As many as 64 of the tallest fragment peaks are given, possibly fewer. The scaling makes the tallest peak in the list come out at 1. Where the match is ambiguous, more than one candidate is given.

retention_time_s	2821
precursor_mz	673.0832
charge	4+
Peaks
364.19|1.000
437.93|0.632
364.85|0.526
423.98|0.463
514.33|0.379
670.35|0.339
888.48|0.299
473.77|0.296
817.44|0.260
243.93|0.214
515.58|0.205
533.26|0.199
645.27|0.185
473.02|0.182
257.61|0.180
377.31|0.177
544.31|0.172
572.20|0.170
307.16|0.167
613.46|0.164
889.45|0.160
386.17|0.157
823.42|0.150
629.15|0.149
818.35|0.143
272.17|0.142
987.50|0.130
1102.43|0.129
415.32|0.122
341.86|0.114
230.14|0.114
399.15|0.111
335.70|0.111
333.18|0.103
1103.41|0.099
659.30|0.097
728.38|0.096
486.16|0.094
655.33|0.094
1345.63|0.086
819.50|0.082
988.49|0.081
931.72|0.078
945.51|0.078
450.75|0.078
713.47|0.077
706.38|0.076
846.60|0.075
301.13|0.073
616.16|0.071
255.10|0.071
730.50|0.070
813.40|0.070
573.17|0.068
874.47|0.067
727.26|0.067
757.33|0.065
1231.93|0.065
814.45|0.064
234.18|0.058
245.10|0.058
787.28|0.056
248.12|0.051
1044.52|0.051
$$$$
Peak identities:
m/z 272.17: y2
m/z 386.17: y3
m/z 533.26: y4
m/z 670.35: y5
m/z 335.70: y5++
m/z 817.44: y6
m/z 888.48: y7
m/z 987.50: y8
m/z 1102.43: y9
m/z 616.16: y11++
m/z 1345.63: y12
m/z 823.42: y15++
m/z 655.33: y18+++
m/z 377.31: b1
m/z 514.33: b2
m/z 257.61: b2++
m/z 613.46: b3
m/z 307.16: b3++
m/z 364.19: b4++
m/z 874.47: b5
m/z 437.93: b5++
m/z 945.51: b6
m/z 1044.52: b7
m/z 730.50: b11++
m/z 255.10: y2-NH3
m/z 846.60: a5
m/z 818.35: y6 isotope
m/z 889.45: y7 isotope
m/z 988.49: y8 isotope
m/z 1103.41: y9 isotope
Proposed sequence: (tmt)-FHVNFAVGQDDGADVAFHFNPR
Est. probability: 99%
Close rivals: none in contention
Chemical formula: C120[13C]4H174N33[15N]O34; Calculated monoisotopic mass: 2688.3036 Da; Error: +0.0 ppm; Bond coverage: 17 of 21; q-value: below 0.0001; Stretches of unproven order: G8-D10, G12-A13, P21-R22

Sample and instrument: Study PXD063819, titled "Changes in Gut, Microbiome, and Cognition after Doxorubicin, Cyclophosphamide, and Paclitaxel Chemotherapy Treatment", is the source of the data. The sample analysed here came from Mus musculus. Digestion was done with trypsin. MS/MS acquired on Orbitrap Eclipse. MS2 resolution: low (0.5 m/z tolerance).